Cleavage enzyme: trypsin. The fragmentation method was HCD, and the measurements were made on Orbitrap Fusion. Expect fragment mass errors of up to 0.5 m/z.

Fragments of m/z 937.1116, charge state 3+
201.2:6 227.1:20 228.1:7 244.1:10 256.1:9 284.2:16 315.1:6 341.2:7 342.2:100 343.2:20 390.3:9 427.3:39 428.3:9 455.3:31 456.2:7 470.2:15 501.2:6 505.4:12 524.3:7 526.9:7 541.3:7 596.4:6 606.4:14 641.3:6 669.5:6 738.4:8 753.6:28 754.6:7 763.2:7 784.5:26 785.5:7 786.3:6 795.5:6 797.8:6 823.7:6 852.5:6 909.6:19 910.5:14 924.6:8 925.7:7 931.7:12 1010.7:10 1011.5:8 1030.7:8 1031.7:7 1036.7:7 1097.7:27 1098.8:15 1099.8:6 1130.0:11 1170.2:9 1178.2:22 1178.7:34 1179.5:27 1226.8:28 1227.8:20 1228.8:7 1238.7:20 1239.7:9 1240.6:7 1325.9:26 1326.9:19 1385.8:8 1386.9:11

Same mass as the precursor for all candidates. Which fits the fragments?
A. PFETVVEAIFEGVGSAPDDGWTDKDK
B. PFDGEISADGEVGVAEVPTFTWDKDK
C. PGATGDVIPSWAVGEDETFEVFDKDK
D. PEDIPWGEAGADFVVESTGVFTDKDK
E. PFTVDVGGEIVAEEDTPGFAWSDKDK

D, which is PEDIPWGEAGADFVVESTGVFTDKDK. Number of matched b and y ions: 3 for A, 4 for B, 2 for C, 22 for D and 3 for E.

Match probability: 99%
Assigned peaks: 342.2 (b3), 455.3 (b4), 753.6 (y6), 1226.8 (y11), 1097.7 (y10), 1325.9 (y12), 1178.2 (y22²⁺), 227.1 (b2), 1238.7 (b12), 1227.8 (y11 iso1), 909.6 (y8), 1326.9 (y12 iso1), 1098.8 (y10 iso1), 606.4 (y5), 910.5 (y8 iso1), 505.4 (y4), 1130.0 (y21²⁺), 1010.7 (y9), 390.3 (y3), 1239.7 (b12 iso1), 1385.8 (b13), 738.4 (b6), 924.6 (b8), 1036.7 (y20²⁺), 456.2 (b4 iso1), 754.6 (y6 iso1), 795.5 (b7), 823.7 (y23³⁺), 852.5 (y7)